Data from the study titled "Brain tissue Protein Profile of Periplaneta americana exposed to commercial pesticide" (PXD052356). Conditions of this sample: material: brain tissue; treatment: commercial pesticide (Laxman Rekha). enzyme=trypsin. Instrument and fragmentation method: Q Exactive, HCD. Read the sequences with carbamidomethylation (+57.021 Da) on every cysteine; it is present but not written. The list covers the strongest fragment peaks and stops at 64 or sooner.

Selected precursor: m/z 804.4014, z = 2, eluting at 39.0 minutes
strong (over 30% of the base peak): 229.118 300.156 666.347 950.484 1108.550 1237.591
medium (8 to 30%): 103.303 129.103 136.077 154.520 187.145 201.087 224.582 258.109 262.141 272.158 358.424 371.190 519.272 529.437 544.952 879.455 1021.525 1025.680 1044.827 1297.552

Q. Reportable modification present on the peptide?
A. No, none to report.

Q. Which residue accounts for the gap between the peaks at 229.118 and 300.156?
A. The gap amounts to 71.038; the matching residue is alanine (A) at residue mass 71.037.

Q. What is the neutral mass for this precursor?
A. First m/z − 1.00728, then × 2: 1606.788 Da.

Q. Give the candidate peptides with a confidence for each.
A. IDAAESAANVFGSIDK (0.99)

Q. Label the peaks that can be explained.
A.
- 262.141: y2
- 519.272: y5
- 666.347: y6
- 879.455: y8
- 950.484: y9
- 1021.525: y10
- 1108.550: y11
- 1237.591: y12
- 229.118: b2
- 300.156: b3
- 371.190: b4
- 129.103: y1-H2O
- 272.158: a3
- 201.087: AE internal
- 258.109: DAA internal